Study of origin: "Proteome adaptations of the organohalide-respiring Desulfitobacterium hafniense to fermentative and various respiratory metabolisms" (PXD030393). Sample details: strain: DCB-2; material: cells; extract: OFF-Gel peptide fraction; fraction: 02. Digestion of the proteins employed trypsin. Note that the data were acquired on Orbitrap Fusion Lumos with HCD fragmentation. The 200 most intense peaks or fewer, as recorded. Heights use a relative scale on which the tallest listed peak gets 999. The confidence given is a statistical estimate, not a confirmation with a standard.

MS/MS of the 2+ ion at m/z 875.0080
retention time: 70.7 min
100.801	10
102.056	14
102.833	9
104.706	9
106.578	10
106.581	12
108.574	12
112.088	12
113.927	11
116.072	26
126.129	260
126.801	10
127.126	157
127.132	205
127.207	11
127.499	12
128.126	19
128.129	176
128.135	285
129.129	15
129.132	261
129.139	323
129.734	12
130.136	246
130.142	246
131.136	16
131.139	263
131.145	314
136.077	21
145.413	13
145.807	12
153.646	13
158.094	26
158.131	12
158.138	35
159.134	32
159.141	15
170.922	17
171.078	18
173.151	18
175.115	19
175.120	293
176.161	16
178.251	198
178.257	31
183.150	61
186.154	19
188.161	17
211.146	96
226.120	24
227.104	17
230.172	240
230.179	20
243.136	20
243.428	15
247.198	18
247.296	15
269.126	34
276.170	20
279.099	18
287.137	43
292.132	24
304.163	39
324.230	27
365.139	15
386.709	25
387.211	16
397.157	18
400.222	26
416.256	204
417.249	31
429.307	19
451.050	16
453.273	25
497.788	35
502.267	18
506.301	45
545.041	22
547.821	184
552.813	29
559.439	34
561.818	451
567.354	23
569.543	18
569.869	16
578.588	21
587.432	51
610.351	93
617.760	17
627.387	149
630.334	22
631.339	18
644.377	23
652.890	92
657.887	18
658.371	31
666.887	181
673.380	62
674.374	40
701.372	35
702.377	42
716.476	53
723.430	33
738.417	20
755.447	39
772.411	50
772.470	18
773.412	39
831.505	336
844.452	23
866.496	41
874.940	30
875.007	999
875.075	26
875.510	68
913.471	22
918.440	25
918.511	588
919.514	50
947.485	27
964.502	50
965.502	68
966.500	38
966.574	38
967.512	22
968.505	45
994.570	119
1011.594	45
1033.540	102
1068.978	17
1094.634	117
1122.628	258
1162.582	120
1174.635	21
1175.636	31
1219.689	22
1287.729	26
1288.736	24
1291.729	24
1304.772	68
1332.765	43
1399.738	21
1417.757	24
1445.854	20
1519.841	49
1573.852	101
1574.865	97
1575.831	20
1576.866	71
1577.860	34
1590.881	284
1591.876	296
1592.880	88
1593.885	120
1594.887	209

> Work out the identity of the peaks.
102.06 is imm E | 112.09 is imm R-NH3 | 126.13 is tag reporter | 127.13 is tag reporter | 127.13 is tag reporter | 128.13 is tag reporter | 128.13 is tag reporter | 128.14 is tag reporter | 129.13 is tag reporter | 129.13 is tag reporter | 129.14 is tag reporter | 130.14 is tag reporter | 130.14 is tag reporter | 131.14 is tag reporter | 131.14 is tag reporter | 131.15 is tag reporter | 136.08 is imm Y | 158.09 is y1-NH3 | 175.12 is y1 | 183.15 is int PL-CO | 211.15 is int PL | 226.12 is int QP | 230.17 is tag ion | 243.14 is int IE | 279.10 is int DY | 287.14 is y2-NH3 | 292.13 is int YQ | 304.16 is y2 | 324.23 is int PLI | 400.22 is y3-NH3 | 417.25 is y3 | 453.27 is int PLIE | 502.27 is int YQPL | 552.81 is b5-H2O^2+ | 559.44 is a1 | 561.82 is b5^2+ | 587.43 is b1 | 610.35 is b6^2+ | 627.39 is y5 | 657.89 is b7-H2O^2+ | 658.37 is b7-NH3^2+ | 666.89 is b7^2+ | 716.48 is b2 | 723.43 is b8^2+ | 738.42 is y6-NH3 | 755.45 is y6 | 831.51 is b3 | 866.50 is p-NH3^2+ | 875.01 is p^2+ | 875.51 is p^2+ isotope | 918.51 is y7 | 919.51 is y7 isotope | 966.57 is a4 | 994.57 is b4 | 1033.54 is y8 | 1094.63 is a5 | 1122.63 is b5 | 1162.58 is y9 | 1219.69 is b6 | 1304.77 is a7 | 1332.77 is b7 | 1445.85 is b8

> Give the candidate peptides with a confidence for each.
[+229.1629]-K[+229.1629]EDYQPLIER
Match confidence: 0.99